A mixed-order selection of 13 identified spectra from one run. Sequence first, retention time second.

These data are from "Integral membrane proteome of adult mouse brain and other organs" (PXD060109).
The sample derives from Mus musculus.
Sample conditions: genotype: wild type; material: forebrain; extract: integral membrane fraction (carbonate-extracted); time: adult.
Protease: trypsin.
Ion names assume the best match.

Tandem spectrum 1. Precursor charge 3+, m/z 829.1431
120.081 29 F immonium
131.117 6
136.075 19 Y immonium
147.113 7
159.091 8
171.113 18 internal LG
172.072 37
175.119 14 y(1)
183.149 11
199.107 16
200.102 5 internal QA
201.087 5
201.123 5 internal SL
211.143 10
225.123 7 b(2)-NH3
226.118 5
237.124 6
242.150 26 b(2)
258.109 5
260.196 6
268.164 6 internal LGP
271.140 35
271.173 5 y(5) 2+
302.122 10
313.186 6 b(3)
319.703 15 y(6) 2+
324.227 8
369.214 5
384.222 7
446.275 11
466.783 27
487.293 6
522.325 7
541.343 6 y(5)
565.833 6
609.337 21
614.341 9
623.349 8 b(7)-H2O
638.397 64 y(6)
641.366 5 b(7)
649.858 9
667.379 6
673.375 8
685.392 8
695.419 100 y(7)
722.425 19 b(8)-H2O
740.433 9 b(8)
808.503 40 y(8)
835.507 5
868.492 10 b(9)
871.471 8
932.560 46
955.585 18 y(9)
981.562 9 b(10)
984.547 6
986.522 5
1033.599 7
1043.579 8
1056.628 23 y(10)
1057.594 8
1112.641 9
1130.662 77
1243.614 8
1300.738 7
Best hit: IQAGASLVQLYTALTFLGPPVVAR
Certainty: secure
Another precursor seems to contribute: GNVLSLEC(cam)IAEGLPTPIIYWIK [z=3] - y(1) 147.11, b(2) 172.07, y(2) 260.20, b(3) 271.14, b(4) 384.22, y(3) 446.28, y(4) 609.34, y(6) 835.51, y(7) 932.56, y(9) 1130.66
Eluted at 144.3 min

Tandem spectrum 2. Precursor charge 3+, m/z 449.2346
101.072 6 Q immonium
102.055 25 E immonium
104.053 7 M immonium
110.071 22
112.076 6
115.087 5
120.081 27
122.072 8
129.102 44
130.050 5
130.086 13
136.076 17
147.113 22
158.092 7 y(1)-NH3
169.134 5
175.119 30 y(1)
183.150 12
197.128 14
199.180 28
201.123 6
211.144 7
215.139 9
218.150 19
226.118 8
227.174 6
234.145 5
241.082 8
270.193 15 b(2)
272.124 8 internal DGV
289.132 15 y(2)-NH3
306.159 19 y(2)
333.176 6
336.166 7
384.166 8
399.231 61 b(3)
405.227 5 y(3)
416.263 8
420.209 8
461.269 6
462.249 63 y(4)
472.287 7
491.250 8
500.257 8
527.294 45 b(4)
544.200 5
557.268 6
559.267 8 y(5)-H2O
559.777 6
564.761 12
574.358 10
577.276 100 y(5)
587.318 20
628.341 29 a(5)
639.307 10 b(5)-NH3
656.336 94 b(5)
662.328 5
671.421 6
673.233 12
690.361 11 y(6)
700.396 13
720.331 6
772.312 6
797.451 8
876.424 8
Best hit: RLEQEIDGVMR
Certainty: secure
Eluted at 68.4 min

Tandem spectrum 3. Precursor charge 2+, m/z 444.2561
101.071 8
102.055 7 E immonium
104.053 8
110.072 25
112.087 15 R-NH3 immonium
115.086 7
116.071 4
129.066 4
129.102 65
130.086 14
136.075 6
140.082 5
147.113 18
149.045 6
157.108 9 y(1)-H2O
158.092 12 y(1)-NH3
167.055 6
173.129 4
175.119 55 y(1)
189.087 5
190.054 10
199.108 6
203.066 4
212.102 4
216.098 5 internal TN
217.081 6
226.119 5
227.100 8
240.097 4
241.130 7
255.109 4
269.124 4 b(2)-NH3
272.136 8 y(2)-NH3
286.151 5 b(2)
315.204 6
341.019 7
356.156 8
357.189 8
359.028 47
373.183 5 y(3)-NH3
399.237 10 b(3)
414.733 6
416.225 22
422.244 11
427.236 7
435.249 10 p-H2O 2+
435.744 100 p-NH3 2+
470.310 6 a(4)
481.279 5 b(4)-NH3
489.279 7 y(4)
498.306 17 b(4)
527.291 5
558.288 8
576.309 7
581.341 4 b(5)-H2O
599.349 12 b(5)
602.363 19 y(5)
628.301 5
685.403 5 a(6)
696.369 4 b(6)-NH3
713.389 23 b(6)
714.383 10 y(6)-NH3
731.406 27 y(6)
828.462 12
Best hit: RELVTNR
Certainty: secure
Eluted at 21.8 min

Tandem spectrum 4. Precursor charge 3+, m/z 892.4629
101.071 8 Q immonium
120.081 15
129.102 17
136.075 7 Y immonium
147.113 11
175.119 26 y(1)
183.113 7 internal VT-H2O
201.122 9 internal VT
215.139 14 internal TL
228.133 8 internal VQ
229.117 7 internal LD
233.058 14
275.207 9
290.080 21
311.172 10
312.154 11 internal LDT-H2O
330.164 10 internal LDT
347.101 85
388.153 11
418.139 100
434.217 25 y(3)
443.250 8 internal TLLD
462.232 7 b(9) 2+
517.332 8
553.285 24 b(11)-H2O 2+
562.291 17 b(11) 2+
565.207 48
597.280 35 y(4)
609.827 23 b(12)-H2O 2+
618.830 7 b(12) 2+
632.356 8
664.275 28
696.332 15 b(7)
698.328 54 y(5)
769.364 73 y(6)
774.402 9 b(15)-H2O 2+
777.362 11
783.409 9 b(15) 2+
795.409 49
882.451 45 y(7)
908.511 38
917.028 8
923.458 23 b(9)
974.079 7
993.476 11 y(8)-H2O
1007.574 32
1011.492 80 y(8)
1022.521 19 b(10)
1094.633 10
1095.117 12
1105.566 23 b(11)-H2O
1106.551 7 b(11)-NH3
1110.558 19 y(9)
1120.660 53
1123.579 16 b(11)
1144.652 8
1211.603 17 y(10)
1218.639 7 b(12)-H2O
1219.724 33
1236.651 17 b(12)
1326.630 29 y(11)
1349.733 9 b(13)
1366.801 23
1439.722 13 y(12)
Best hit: GTETHGLVQVTLLDTVELATYC(cam)VR
Certainty: secure
Eluted at 137.3 min

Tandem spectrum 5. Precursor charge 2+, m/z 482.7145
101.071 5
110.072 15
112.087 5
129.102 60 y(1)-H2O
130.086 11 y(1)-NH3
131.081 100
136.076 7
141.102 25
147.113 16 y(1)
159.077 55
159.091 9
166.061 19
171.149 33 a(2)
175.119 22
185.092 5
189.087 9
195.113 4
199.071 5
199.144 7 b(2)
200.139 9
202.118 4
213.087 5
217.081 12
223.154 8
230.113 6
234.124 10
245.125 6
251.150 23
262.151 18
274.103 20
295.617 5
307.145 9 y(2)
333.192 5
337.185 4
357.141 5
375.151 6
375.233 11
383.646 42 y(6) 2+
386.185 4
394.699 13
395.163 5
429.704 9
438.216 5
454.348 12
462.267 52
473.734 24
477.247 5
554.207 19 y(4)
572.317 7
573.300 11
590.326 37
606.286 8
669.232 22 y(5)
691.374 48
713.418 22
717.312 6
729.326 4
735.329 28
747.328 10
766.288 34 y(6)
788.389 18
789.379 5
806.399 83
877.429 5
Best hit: VVPDSC(cam)C(cam)K
Certainty: secure
Another precursor seems to contribute: SADTQSISR [z=2] - b(2) 159.08, y(1) 175.12, y(2) 262.15, b(3) 274.10, b(4) 375.15, y(3) 375.23, y(4) 462.27, y(5) 590.33, y(6) 691.37, y(7) 806.40
Eluted at 22.9 min

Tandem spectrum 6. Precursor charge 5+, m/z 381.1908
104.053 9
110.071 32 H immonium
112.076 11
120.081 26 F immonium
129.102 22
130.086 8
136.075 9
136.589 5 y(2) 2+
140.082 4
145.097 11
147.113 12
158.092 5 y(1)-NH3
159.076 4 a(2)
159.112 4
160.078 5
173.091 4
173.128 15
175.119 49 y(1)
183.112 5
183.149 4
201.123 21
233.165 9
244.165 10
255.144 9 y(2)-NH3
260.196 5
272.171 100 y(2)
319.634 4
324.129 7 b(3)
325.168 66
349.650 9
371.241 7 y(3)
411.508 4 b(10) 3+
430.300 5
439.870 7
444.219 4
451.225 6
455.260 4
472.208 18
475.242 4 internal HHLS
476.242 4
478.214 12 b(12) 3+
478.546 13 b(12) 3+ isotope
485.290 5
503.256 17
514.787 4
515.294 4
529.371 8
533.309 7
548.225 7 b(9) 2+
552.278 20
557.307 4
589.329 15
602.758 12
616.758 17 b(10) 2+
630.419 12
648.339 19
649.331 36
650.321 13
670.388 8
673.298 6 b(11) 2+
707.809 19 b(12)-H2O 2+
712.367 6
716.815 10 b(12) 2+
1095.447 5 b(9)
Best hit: DAHEKDDFHHLSVVPR
Certainty: secure
Eluted at 57.8 min

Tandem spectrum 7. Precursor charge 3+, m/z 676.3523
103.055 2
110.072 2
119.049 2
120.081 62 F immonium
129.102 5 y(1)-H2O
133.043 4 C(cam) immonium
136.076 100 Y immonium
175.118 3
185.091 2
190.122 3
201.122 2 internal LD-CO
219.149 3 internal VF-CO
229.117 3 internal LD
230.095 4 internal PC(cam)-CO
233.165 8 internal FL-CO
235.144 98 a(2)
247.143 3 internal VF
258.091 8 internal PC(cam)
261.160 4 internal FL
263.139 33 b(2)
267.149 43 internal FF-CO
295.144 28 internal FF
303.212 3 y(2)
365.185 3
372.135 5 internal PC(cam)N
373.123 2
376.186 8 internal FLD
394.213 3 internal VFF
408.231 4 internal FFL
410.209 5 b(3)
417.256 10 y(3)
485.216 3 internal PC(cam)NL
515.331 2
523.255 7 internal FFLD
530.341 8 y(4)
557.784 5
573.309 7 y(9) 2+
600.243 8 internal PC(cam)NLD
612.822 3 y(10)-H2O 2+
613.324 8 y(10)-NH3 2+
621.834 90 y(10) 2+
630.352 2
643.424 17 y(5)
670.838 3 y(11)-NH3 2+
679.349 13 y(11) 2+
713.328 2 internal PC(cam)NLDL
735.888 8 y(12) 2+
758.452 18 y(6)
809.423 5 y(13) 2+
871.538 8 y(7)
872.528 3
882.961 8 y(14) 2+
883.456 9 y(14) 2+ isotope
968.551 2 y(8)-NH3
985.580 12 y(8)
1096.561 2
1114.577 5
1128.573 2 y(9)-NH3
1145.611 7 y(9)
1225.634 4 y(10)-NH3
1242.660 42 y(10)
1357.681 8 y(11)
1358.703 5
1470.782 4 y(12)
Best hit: YVFFLDPC(cam)NLDLINRK
Certainty: secure
Eluted at 134.9 min

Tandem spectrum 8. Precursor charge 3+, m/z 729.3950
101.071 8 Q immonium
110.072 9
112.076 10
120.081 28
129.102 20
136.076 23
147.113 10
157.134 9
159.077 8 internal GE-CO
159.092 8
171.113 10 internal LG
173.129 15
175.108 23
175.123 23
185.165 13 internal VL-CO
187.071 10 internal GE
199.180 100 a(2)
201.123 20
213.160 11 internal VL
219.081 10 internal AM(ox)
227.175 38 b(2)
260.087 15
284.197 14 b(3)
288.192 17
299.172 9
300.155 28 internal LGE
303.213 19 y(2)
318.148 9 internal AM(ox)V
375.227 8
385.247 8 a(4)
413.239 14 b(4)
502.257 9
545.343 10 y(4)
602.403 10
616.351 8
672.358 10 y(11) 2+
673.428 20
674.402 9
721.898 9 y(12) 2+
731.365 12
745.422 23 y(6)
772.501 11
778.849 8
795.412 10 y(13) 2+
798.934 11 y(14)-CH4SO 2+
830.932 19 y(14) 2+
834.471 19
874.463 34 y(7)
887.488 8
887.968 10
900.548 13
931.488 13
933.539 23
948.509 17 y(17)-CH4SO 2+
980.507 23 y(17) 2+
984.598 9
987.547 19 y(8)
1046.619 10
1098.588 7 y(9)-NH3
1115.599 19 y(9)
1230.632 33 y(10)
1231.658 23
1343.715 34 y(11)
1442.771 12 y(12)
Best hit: ILGELAM(ox)VLDQIEAELEKR
Certainty: secure
Eluted at 145.0 min

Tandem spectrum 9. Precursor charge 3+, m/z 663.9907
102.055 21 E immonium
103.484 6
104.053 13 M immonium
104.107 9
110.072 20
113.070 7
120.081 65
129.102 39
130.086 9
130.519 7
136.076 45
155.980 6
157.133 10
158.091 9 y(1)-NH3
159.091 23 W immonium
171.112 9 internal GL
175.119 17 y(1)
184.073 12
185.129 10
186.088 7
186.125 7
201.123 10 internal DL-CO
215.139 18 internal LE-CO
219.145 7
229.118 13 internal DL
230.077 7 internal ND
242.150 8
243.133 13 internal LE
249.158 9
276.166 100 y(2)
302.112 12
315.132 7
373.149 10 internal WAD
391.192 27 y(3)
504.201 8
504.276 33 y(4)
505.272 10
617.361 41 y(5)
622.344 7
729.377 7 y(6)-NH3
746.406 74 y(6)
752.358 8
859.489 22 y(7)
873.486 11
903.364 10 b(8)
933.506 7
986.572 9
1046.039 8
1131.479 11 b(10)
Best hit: DGLNDMWADLLELIDTR
Certainty: secure
Eluted at 152.0 min

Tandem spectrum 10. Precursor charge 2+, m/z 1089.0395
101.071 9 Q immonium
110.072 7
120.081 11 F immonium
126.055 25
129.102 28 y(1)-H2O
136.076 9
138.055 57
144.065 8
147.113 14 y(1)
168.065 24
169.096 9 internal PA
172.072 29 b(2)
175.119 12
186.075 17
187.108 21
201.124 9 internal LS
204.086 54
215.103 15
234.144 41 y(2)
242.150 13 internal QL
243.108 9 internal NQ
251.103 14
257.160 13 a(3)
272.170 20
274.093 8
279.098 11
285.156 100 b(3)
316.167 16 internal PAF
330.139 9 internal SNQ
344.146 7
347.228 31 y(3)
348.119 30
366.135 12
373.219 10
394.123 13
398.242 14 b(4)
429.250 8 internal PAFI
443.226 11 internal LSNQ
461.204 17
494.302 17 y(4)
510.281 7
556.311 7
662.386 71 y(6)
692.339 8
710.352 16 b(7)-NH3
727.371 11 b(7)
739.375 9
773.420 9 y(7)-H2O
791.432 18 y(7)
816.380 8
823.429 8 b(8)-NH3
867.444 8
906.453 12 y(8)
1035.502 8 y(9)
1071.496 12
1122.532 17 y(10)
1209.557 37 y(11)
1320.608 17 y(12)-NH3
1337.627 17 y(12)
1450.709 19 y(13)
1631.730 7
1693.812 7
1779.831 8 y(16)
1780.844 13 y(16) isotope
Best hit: NGLLSNQLQSSEDEPAFISK
Certainty: secure
Eluted at 104.1 min

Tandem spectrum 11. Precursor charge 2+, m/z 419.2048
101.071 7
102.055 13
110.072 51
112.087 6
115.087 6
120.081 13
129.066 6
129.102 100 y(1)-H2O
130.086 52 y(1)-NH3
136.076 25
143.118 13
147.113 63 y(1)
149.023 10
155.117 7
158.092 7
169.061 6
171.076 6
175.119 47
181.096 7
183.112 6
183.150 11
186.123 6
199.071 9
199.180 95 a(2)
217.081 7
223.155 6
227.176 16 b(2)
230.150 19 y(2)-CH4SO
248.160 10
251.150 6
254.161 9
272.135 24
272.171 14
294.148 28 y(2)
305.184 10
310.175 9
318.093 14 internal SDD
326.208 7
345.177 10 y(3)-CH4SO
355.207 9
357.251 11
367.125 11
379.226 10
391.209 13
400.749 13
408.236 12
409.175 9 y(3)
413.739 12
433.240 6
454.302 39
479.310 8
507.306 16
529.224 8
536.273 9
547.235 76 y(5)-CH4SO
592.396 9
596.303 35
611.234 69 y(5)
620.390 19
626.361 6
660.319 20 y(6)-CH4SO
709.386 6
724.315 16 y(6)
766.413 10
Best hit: LLSDDM(ox)K
Certainty: secure
Eluted at 29.2 min

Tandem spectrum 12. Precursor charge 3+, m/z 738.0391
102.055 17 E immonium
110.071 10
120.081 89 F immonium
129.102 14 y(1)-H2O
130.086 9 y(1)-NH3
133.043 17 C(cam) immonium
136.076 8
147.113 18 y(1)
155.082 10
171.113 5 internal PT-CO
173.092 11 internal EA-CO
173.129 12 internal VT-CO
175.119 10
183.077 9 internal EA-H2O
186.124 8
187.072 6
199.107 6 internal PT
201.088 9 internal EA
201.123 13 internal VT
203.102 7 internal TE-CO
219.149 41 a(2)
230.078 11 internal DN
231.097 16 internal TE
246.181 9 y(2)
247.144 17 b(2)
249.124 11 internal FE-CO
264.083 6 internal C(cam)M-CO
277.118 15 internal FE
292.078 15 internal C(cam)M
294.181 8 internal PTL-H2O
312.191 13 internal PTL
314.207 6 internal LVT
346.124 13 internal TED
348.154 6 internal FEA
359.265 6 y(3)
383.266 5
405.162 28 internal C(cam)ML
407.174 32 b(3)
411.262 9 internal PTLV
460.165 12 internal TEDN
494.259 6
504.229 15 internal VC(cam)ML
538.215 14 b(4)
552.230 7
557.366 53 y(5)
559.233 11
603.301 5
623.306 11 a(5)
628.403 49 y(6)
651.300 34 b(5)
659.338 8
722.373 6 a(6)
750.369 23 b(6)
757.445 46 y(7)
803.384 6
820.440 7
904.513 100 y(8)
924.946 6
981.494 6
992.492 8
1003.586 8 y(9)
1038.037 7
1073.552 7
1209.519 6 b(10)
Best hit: FVC(cam)MLVTEDNVFEAPTLVK
Certainty: secure
Eluted at 133.8 min

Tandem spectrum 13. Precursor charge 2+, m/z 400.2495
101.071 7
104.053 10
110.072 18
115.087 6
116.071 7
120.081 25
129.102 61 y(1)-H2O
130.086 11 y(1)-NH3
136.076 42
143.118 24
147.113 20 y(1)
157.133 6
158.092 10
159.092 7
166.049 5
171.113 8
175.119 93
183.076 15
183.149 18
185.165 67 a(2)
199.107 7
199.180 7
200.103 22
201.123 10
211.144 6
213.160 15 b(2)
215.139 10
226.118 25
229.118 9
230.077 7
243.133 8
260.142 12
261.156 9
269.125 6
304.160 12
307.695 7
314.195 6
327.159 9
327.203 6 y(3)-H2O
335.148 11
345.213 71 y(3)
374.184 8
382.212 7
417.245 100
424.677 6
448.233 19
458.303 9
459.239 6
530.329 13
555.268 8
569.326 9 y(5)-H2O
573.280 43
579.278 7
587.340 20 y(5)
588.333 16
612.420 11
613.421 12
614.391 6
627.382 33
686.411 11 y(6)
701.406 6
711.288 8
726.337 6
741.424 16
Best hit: LVEIPTK
Certainty: secure
Another precursor seems to contribute: AQMKNPILER [z=3] - y(1) 175.12, b(2) 200.10, y(2) 304.16, y(3) 417.25, b(4) 459.24, y(4) 530.33, b(5) 573.28, y(5) 627.38, y(6) 741.42
Eluted at 56.2 min